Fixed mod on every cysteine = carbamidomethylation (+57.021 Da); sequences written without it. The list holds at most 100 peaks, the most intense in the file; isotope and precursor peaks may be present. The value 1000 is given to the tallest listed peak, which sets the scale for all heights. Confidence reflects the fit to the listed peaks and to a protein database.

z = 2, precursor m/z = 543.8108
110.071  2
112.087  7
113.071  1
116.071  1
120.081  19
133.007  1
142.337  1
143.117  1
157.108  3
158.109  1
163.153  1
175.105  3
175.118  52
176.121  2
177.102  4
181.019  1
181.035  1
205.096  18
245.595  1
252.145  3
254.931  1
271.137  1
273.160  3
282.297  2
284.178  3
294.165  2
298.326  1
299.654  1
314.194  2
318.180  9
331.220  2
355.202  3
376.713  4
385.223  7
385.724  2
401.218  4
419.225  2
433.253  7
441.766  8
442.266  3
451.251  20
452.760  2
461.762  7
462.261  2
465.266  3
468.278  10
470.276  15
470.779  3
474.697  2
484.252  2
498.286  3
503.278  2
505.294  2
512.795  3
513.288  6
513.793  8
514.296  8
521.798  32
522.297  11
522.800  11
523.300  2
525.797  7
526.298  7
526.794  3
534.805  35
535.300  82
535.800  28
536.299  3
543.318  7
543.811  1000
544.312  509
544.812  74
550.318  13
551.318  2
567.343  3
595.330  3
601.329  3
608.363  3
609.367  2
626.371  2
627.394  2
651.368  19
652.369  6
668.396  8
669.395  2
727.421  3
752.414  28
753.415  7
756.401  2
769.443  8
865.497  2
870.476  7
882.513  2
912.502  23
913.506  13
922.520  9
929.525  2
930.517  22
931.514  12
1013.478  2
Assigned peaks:
m/z 110.071: imm H
m/z 112.087: imm R-NH3
m/z 120.081: imm F
m/z 157.108: y1-H2O
m/z 175.118: y1
m/z 176.121: y1 iso1
m/z 177.102: a2
m/z 205.096: b2
m/z 284.178: y4(2+)
m/z 294.165: internal-HR
m/z 314.194: y2-NH3
m/z 318.180: b3
m/z 331.220: y2
m/z 376.713: y6-NH3(2+)
m/z 385.223: y6(2+)
m/z 385.724: y6(2+) iso1
m/z 401.218: b4-H2O
m/z 419.225: b4
m/z 433.253: y7-NH3(2+)
m/z 441.766: y7(2+)
m/z 442.266: y7(2+) iso1
m/z 451.251: y3-NH3
m/z 461.762: y8-NH3(2+)
m/z 462.261: y8-NH3(2+) iso1
m/z 468.278: y3
m/z 470.276: y8(2+)
m/z 470.779: y8(2+) iso1
m/z 534.805: prec-H2O(2+)
m/z 535.300: prec-NH3(2+)
m/z 535.800: prec-NH3(2+) iso1
m/z 536.299: prec-NH3(2+) iso2
m/z 543.811: prec(2+)
m/z 544.312: prec(2+) iso1
m/z 544.812: prec(2+) iso2
m/z 550.318: y4-NH3
m/z 551.318: y4-NH3 iso1
m/z 567.343: y4
m/z 601.329: b6-H2O
m/z 651.368: y5-NH3
m/z 652.369: y5-NH3 iso1
m/z 668.396: y5
m/z 669.395: y5 iso1
m/z 752.414: y6-NH3
m/z 753.415: y6-NH3 iso1
m/z 756.401: b7
m/z 769.443: y6
m/z 865.497: y7-NH3
m/z 912.502: b8
m/z 913.506: b8 iso1
m/z 922.520: y8-NH3
What it could be:
#1 FGLTTVHRR (very strong)
Formula: C48H79N17O12; Explained intensity: 91%; Bonds covered: 8 of 8; From protein: Alpha-protein kinase 1 (ALPK1, Q96QP1); Position in protein: 359-367; Protein's organism: Homo sapiens; Stretches of unproven order: none

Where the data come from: This sample is of Homo sapiens origin. Fragmentation used: HCD.